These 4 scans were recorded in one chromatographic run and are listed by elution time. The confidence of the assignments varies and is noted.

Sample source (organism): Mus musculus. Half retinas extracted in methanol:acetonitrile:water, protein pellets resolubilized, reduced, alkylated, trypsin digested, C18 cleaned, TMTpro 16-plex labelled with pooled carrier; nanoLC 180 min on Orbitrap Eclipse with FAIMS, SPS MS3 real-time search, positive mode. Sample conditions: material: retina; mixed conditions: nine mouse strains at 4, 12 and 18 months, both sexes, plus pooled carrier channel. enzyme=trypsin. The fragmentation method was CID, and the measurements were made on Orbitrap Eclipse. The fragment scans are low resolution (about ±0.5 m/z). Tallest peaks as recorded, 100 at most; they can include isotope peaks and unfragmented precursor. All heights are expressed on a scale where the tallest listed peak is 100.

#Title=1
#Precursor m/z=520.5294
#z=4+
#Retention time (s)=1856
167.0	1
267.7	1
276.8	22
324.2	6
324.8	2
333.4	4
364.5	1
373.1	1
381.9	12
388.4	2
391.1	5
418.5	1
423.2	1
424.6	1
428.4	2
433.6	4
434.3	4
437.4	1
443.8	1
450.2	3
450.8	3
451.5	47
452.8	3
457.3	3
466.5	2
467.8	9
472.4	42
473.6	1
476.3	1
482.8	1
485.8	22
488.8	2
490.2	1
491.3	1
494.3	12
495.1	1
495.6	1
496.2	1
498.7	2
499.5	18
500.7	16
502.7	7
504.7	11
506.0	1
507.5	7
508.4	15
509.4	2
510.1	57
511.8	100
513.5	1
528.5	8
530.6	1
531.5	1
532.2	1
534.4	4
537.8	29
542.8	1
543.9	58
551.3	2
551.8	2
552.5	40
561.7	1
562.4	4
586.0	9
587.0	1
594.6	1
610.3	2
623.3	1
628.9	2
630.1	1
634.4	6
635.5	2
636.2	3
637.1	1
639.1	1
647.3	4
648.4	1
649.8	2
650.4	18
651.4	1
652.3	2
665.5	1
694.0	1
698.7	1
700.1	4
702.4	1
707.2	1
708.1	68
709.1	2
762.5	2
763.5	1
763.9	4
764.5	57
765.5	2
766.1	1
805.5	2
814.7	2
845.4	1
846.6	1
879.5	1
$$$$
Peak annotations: y1 +K[TMTpro] 451.5, y2 +T 552.5, y2^2+ 276.8, y3^2+ +L 333.4, b2 +[TMTpro]-GH 499.5, b5^2+ +REE 457.3, b7^2+ +EQ 586.0, b8^2+ +E 650.4, b9^2+ +D 708.1, b9^3+ 472.4, b10^2+ +L 764.5, b10^3+ 510.1, b11^3+ +T 543.9
Top hit: [TMTpro]-GHREEEQEDLTK[TMTpro] - probable
PTMs: a TMTpro tag on the N-terminus and a TMTpro tag on K12; Elemental formula: C75[13C]14H145N21[15N]4O31; Calculated mass: 2078.0889 Da; Precursor mass error: -0.2 ppm; Taxon: Mus musculus; Measured neutral mass: 2078.088 Da

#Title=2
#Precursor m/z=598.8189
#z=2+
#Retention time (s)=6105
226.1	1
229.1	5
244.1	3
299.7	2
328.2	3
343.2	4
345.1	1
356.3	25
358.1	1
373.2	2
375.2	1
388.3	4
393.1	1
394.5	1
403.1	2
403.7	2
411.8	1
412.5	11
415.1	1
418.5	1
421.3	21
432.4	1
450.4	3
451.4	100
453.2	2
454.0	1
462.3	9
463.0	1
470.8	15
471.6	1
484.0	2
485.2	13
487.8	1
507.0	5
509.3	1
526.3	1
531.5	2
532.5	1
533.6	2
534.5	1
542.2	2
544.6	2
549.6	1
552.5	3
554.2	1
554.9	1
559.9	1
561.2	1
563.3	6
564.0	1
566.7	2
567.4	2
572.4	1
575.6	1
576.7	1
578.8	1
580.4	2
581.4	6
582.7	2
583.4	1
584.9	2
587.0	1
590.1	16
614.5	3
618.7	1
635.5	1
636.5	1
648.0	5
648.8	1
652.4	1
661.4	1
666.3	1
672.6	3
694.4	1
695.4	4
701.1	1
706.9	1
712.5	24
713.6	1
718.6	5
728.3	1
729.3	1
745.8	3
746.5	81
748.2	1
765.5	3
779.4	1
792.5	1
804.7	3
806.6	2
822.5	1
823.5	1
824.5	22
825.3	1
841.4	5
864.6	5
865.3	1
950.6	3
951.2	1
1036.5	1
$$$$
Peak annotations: -
Top hit: no reliable match
Measured neutral mass: 1195.623 Da

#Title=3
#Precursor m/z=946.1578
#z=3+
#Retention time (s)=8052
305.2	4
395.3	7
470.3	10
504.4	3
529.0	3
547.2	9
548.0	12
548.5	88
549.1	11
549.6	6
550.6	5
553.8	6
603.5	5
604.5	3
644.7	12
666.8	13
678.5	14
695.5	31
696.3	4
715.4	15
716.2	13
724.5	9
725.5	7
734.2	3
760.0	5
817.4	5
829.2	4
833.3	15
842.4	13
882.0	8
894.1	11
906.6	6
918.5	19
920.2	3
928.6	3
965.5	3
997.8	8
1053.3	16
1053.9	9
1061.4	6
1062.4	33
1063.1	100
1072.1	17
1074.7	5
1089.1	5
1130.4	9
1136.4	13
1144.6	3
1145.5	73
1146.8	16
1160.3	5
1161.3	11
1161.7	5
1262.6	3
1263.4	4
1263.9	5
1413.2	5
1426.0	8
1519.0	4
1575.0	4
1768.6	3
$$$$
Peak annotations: y2 +PK[TMTpro] 548.5, y3 +F 695.5, y4 +F 842.4, y6 +MT 1074.7, b3 +[TMTpro]-GAA 504.4, b4 +V 603.5, b8 1061.4, b12^2+ 724.5, b13 +A 1519.0, b13^2+ 760.0, b14^2+ +D 817.4, b15^2+ +E 882.0, b17^2+ +MT 997.8, b19^2+ +FF 1145.5, y3-NH3 678.5, b12-H2O^2+ 715.4, b18-H2O^2+ 1062.4, y3 iso1 696.3
Top hit: [TMTpro]-GAAVDEDVVTSVADEMTFFPK[TMTpro] - probable
PTMs: a TMTpro tag on the N-terminus and a TMTpro tag on K21; Elemental formula: C114[13C]14H200N24[15N]4O41S; Calculated mass: 2835.4498 Da; Precursor mass error: +0.6 ppm; Taxon: Mus musculus; Measured neutral mass: 2835.452 Da

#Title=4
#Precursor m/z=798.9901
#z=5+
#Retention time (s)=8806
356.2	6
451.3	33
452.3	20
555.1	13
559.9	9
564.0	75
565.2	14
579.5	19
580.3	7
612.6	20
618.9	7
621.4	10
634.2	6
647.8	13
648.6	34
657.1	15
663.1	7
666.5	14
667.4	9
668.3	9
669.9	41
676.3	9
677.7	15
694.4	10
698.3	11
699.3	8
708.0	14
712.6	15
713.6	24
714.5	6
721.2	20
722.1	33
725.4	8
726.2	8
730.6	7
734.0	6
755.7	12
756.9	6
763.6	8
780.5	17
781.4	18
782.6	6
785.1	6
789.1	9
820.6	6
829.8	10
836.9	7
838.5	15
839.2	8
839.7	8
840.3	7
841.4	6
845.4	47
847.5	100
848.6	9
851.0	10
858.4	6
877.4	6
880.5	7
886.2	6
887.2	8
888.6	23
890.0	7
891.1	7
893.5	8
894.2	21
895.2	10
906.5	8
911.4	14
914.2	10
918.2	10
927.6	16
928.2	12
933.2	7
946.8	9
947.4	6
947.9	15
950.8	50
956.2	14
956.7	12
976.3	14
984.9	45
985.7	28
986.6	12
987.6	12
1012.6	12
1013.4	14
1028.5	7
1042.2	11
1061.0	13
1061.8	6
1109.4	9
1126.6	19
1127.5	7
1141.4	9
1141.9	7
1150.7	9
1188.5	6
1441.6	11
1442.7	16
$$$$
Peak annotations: y1 +K[TMTpro] 451.3, y2 +Q 579.5, y3 +S 666.5, y4 +N 780.5, y9^2+ 677.7, y10^2+ +L 734.0, y14^2+ 984.9, b4 725.4, b6 +AD 911.4, b8 +NT 1126.6, b8^2+ 564.0, b10 +WE 1441.6, b14^2+ 956.2, b15^2+ +L 1012.6, b8 iso1 1127.5
Top hit: [TMTpro]-GFTDADNTWEPEENLDC[Carbamidomethyl]PELIEAFLNSQK[TMTpro] - probable
PTMs: a TMTpro tag on the N-terminus, carbamidomethylation on C17 and a TMTpro tag on K29; Elemental formula: C163[13C]14H266N38[15N]4O60S; Calculated mass: 3989.9126 Da; Precursor mass error: +0.4 ppm; Taxon: Mus musculus; Measured neutral mass: 3989.914 Da